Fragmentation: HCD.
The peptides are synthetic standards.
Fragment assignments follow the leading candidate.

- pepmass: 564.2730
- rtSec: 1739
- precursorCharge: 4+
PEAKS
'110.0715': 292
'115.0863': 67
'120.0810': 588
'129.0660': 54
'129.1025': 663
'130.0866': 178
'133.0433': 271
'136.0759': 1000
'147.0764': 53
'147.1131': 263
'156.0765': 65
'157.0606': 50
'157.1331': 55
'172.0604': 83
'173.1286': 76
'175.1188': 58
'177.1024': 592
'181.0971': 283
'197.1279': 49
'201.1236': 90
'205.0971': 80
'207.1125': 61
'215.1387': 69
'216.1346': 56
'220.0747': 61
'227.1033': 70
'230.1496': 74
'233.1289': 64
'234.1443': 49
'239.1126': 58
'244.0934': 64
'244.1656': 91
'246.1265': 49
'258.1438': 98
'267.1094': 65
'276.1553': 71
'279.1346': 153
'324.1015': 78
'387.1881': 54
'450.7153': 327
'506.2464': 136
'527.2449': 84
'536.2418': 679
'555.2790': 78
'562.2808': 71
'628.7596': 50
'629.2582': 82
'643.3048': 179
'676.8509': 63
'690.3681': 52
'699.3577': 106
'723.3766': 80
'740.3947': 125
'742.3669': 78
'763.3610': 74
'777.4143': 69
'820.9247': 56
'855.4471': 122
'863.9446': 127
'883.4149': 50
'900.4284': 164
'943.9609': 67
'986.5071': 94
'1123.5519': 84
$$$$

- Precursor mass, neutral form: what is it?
  The value is 2253.063 Da, the product of (m/z − 1.00728) and 4.

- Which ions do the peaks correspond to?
  136.0759: imm Y | 129.1025: y1-H2O | 177.1024: a2 | 120.0810: imm F | 110.0715: imm H | 133.0433: imm C(cam) | 147.1131: y1 | 643.3048: y5 | 130.0866: y1-NH3 | 506.2464: y4 | 863.9446: y15++ | 855.4471: y7 | 258.1438: y2-H2O | 986.5071: y8 | 201.1236: int SL | 1123.5519: y9 | 205.0971: b2 | 324.1015: int YC[Carbamidomethyl] | 742.3669: y6 | 173.1286: int SL-CO | 230.1496: int TK | 562.2808: y9++ | 276.1553: y2 | 215.1387: int LT | 943.9609: y16++ | 676.8509: y11++ | 239.1126: int HT | 387.1881: y3-H2O | 197.1279: int LT-H2O

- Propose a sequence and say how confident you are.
  GFYC[Carbamidomethyl]SSSLTKHMIVHTEEK (prob. 0.99)